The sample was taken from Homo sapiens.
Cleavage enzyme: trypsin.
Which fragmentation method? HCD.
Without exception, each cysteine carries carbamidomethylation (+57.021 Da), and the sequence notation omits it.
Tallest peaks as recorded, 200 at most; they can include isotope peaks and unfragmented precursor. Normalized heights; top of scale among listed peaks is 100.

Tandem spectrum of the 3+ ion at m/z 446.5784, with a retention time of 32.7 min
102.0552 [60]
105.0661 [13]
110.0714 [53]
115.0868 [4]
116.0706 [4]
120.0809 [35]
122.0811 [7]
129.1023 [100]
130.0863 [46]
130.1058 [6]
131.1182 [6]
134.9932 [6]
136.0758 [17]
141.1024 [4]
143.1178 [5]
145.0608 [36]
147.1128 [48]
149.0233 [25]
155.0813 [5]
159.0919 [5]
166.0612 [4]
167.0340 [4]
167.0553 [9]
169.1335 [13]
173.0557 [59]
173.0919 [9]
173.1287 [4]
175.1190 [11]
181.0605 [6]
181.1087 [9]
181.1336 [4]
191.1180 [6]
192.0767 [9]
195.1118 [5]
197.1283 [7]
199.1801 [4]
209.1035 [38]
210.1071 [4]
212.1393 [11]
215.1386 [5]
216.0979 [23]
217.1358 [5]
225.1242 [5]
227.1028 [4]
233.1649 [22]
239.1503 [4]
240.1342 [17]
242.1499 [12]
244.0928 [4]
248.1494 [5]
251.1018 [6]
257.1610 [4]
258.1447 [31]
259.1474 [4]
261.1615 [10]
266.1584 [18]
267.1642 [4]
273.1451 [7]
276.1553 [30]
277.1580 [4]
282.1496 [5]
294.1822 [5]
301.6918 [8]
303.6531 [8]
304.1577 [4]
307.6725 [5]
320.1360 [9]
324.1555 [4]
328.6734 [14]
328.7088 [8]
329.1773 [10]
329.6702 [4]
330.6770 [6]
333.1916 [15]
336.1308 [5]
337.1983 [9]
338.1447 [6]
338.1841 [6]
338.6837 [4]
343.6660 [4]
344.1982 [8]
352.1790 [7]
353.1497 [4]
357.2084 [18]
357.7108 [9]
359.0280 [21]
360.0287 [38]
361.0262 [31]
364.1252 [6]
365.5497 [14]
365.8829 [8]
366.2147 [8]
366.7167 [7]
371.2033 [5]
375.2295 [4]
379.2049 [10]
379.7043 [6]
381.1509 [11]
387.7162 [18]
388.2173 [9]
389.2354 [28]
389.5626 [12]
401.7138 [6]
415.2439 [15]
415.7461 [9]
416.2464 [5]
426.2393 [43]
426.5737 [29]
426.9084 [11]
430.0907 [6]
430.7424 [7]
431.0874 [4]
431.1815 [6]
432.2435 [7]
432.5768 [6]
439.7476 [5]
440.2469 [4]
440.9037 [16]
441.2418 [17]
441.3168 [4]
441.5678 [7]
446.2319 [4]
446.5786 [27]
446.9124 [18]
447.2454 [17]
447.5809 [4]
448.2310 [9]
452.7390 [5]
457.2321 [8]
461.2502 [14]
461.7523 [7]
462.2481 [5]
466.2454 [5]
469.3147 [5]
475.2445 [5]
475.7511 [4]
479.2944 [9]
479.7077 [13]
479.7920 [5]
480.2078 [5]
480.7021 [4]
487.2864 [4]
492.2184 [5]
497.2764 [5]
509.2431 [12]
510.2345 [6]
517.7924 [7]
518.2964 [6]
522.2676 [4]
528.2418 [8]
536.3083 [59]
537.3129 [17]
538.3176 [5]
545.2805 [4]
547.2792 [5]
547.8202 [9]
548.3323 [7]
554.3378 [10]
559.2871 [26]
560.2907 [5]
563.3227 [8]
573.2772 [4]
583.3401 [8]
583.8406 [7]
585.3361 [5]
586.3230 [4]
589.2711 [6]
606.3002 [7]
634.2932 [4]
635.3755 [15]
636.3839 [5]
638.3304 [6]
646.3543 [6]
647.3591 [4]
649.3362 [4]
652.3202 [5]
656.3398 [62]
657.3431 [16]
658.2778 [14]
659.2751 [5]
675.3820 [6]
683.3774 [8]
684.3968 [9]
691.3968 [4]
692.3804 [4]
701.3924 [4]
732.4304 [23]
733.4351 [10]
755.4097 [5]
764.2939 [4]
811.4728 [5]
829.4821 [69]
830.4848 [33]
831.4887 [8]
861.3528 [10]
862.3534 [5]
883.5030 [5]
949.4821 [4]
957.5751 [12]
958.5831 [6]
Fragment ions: immonium E at 102.06, immonium H at 110.07, immonium F at 120.08, y1-H2O at 129.10, y1-NH3 at 130.09, y1-H2O iso1 at 130.11, a1 at 145.06, y1 at 147.11, b1 at 173.06, a2 at 216.10, b2 at 244.09, y2-H2O at 258.14, y2-H2O iso1 at 259.15, y2 at 276.16, y2 iso1 at 277.16, internal PPV at 294.18, b5++ at 303.65, b5++ iso1 at 304.16, internal AHK at 337.20, b6-NH3++ at 343.67, internal PVF at 344.20, b6++ at 352.18, y9+++ at 365.55, y9+++ iso1 at 365.88, y9+++ iso2 at 366.21, b3 at 381.15, y3 at 389.24, b7++ at 401.71, y7++ at 415.24, y7++ iso1 at 415.75, y7++ iso2 at 416.25, precursor-NH3+++ at 440.90, precursor-NH3+++ iso1 at 441.24, precursor+++ at 446.58, precursor+++ iso1 at 446.91, precursor+++ iso2 at 447.25, precursor+++ iso3 at 447.58, b8-H2O++ at 466.25, b8++ at 475.24, y8++ at 479.29, y8++ iso1 at 479.79, b4-NH3 at 492.22, b4 at 509.24, y4-H2O at 518.30, y4 at 536.31, y4 iso1 at 537.31, y4 iso2 at 538.32, y9++ at 547.82, internal PPVFI at 554.34, y10++ at 583.34, y10++ iso1 at 583.84, internal PVFIE at 586.32, b5-NH3 at 589.27, b5 at 606.30, y5 at 635.38, y5 iso1 at 636.38, internal PPVFIE at 683.38, y6 at 732.43, y6 iso1 at 733.44, y7-H2O at 811.47, y7 at 829.48, y7 iso1 at 830.48, y7 iso2 at 831.49, b8 at 949.48, y8 at 957.58, y8 iso1 at 958.58
Best candidate: (+43.01)-EAHKPPVFIEK
ID confidence: confident, 99%
Modifications: carbamylation on the N-terminus; Calculated monoisotopic mass: 1336.7139 Da; Mass error: -0.4 ppm; Share of listed intensity explained: 49%; Protein: Palladin (PALLD, Q8WX93); Position in protein: 1229-1239; Taxon: Homo sapiens; Precursor neutral mass: 1336.713 Da; Order not fixed by the main ion series: none